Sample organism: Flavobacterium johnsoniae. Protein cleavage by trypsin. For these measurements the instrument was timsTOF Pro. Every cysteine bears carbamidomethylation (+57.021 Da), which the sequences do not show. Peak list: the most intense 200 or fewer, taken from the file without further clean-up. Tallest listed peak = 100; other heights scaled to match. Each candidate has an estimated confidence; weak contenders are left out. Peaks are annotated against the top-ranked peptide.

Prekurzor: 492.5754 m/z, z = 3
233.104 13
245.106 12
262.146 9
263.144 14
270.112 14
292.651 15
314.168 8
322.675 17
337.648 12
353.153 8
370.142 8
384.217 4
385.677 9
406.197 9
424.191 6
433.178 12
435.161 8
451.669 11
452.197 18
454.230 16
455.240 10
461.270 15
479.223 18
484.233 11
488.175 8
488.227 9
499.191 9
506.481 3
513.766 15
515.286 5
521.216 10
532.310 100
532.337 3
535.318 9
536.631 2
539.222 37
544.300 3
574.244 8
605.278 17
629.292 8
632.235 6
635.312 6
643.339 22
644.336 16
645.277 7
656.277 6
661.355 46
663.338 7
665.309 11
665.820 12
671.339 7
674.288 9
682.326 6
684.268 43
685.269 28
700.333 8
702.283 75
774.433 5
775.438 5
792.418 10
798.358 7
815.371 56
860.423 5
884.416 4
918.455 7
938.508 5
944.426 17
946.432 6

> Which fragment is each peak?
461.270 y4, 532.310 y5, 661.355 y6, 774.433 y7, 452.197 b4, 539.222 b5, 270.112 b5++, 702.283 b6, 815.371 b7, 944.426 b8, 665.309 b12++, 515.286 y5-NH3, 643.339 y6-H2O, 435.161 b4-NH3, 521.216 b5-H2O, 684.268 b6-H2O, 798.358 b7-NH3, 674.288 a6, 406.197 int YIE, 685.269 b6-H2O M+1, 775.438 y7 M+1

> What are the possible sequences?
DAQHSYIEAAKDK - confident, 99%

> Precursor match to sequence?
The error is -0.6 ppm relative to the theoretical m/z of 492.5757.

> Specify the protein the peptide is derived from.
Molecular chaperone HtpG (SAMN05444388_103243, A0A1M5KWR6), residues 441 to 453.

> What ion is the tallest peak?
m/z 532.310 is labelled y5, which refers to the last 5 residues (AAKDK), charge 1+.

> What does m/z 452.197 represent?
Assignment for m/z 452.197: b4, i.e. the first 4 residues (DAQH), charge 1+.